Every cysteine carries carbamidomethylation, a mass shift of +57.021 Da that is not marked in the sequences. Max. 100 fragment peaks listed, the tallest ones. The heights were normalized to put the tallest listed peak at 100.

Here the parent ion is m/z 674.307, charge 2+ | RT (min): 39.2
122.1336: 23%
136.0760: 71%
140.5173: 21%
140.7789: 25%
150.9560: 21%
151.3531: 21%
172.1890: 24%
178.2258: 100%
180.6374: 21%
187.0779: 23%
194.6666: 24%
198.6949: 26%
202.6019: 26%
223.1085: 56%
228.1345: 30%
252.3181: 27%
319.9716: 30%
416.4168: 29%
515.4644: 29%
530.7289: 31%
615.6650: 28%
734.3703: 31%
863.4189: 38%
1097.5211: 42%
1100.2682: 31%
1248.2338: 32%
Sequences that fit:
  YSSFESDVQASK, strong
PTMs: none; Molecular formula: C58H86N14O23; Theoretical neutral mass: 1346.5990 Da; Explained intensity: 28%; Backbone bonds with an ion: 3 of 11; Protein match: Kinesin-like protein KIN-8B (PBANKA_0202700, A0A509AB64); Location: 37-48; Protein's organism: Plasmodium berghei; Observed mass: 1346.599 Da; Residues the ladder does not order: Y1-S2, S3-F4, S6-K12
Peak annotations: 136.0760 = imm Y, 223.1085 = a2, 734.3703 = y7, 863.4189 = y8, 1097.5211 = y10

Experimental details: The sample derives from Plasmodium berghei ANKA. The study examines how the cGMP-dependent protein kinase PKG controls calcium signals in malaria parasites through its partner protein ICM1. Phosphoproteomic analysis in Plasmodium berghei gametocytes maps a densely phosphorylated ICM1 region whose phosphorylation depends on PKG activity. Conditions of this sample: strain: ANKA. Digested with trypsin. Spectra were acquired on Orbitrap Fusion Lumos.